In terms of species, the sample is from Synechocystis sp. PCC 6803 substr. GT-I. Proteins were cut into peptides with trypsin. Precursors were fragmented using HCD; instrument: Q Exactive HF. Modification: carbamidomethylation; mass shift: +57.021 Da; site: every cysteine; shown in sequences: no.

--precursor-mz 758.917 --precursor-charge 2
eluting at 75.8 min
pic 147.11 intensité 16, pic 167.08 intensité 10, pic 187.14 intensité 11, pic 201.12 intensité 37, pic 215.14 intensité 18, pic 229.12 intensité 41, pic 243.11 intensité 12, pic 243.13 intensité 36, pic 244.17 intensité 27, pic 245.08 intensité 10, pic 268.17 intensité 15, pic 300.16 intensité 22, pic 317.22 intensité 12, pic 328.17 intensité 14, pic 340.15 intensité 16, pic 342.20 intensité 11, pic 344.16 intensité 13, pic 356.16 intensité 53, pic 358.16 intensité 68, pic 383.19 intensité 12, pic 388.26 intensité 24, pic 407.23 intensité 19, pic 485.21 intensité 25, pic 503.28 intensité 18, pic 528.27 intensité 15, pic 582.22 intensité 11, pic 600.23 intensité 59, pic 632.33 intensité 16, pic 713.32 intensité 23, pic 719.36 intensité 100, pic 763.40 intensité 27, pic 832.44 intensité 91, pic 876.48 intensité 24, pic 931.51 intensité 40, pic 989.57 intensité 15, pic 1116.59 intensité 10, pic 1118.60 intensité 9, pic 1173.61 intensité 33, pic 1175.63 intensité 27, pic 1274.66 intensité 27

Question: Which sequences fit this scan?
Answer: DLLGEILGN[Deamidated]AIYPK (0.95)

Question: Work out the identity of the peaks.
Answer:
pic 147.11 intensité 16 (y1), pic 167.08 intensité 10 (?), pic 187.14 intensité 11 (?), pic 201.12 intensité 37 (a2), pic 215.14 intensité 18 (?), pic 229.12 intensité 41 (b2), pic 243.11 intensité 12 (?), pic 243.13 intensité 36 (?), pic 244.17 intensité 27 (y2), pic 245.08 intensité 10 (?), pic 268.17 intensité 15 (?), pic 300.16 intensité 22 (internal-LGE), pic 317.22 intensité 12 (?), pic 328.17 intensité 14 (?), pic 340.15 intensité 16 (?), pic 342.20 intensité 11 (b3), pic 344.16 intensité 13 (?), pic 356.16 intensité 53 (?), pic 358.16 intensité 68 (?), pic 383.19 intensité 12 (?), pic 388.26 intensité 24 (?), pic 407.23 intensité 19 (y3), pic 485.21 intensité 25 (?), pic 503.28 intensité 18 (y4-NH3), pic 528.27 intensité 15 (b5), pic 582.22 intensité 11 (?), pic 600.23 intensité 59 (?), pic 632.33 intensité 16 (?), pic 713.32 intensité 23 (?), pic 719.36 intensité 100 (?), pic 763.40 intensité 27 (y7), pic 832.44 intensité 91 (?), pic 876.48 intensité 24 (y8), pic 931.51 intensité 40 (?), pic 989.57 intensité 15 (y9), pic 1116.59 intensité 10 (?), pic 1118.60 intensité 9 (y10), pic 1173.61 intensité 33 (?), pic 1175.63 intensité 27 (y11), pic 1274.66 intensité 27 (?)

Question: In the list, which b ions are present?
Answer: b2, b3 and b5.